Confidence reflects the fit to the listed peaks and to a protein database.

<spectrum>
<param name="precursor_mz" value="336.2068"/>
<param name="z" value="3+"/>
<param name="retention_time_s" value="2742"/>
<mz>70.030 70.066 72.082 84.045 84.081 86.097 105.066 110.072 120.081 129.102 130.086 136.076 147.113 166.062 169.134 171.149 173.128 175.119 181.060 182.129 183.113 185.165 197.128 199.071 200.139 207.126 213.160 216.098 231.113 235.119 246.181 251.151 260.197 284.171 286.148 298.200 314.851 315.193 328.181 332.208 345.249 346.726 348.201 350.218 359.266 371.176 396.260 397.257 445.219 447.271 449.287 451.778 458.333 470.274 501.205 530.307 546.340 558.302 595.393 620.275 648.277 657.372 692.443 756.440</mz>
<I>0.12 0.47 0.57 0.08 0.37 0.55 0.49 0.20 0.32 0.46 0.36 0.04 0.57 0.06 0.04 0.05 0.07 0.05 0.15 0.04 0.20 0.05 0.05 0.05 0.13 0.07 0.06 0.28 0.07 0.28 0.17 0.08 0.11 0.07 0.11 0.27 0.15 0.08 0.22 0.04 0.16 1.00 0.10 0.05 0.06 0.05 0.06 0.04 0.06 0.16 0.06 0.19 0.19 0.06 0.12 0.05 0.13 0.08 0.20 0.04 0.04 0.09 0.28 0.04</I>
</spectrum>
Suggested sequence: SQVPHIVVK, 99%
Elemental formula: C46H79N13O12 | Monoisotopic mass: 1005.5971 Da | Mass error: +1.4 ppm | Intensity explained: 70% | Protein match: Mediator of RNA polymerase II transcription subunit 17 (MED17, Q9NVC6) | Position in protein: 320-328 | Measured neutral mass: 1005.599 Da | Residues the ladder does not order: S1-Q2
Annotated peaks:
y1 147.113
y2 246.181
y3 345.249
y3++ 173.128
y4 458.333
y5 595.393
y5++ 298.200
y6 692.443
y6++ 346.726
y7++ 396.260
b2 216.098
y1-H2O 129.102
y1-NH3 130.086
y8-NH3++ 451.778
b2-NH3 199.071
internal-VP-CO 169.134
internal-IV-CO 185.165
internal-VP 197.128
internal-PH-CO 207.126
internal-IV 213.160
internal-PH 235.119
internal-HI 251.151
internal-PHI 348.201
internal-HIV 350.218
internal-VPHI 447.271
internal-HIVV 449.287
internal-PHIVV 546.340
immonium P 70.066
immonium V 72.082
immonium Q-NH3 84.045
immonium K-NH3 84.081
immonium L/I 86.097
immonium H 110.072

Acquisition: Species sampled: Homo sapiens. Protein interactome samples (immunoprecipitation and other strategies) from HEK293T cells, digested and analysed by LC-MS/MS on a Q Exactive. Recorded for this sample: strain: HEK293T; material: cells. Digested with trypsin. For these spectra the fragmentation method was HCD.